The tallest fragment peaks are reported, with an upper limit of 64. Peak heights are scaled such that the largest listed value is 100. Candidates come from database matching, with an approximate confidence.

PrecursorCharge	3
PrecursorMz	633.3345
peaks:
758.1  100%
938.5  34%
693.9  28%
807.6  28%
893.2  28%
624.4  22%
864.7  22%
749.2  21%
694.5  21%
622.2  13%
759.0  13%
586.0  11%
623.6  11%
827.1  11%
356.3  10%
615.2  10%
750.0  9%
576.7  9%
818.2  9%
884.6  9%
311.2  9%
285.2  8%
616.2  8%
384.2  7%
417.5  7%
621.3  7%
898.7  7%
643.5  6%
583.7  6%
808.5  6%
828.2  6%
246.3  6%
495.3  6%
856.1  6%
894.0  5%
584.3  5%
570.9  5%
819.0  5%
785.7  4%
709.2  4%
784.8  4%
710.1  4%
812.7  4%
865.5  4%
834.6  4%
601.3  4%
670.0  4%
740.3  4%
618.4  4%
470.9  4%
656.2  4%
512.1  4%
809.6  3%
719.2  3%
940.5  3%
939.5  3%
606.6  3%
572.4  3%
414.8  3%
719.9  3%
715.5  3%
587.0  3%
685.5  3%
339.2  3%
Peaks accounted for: 246.3 (y2 +VK); 586.0 (y10++); 643.5 (y11++ +D); 693.9 (y12++ +T); 758.1 (y13++ +Q); 807.6 (y14++ +V); 864.7 (y15++ +N); 893.2 (y16++ +G); 285.2 (b3 +LGN); 384.2 (b4 +V); 512.1 (b5 +Q); 827.1 (b15++); 818.2 (b15-H2O++); 356.3 (a4); 576.7 (y15+++ or y10-H2O++)
Proposed sequence: LGNVQTDNLDRPVTEVK [firm]
Bond coverage: 8 of 16 | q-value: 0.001 | Source protein: Peptidyl-prolyl cis-trans isomerase (CHLRE_12g499400v5, A8JGI0) | Position in protein: 134-150

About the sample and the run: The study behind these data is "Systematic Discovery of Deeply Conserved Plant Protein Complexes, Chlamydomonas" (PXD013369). Sample origin: Chlamydomonas reinhardtii. Sample details: run type: fraction series; strain: UTEX 2337 (cell wall-less); material: whole cells; extract: nuclear extract (CelLytic PN kit); method: size exclusion fractionation (BioSep-SEC-s4000), Orbitrap Fusion; fraction: 34. Proteins were subjected to digestion with trypsin. Fragments were measured at unit resolution, so match them within 0.5 m/z.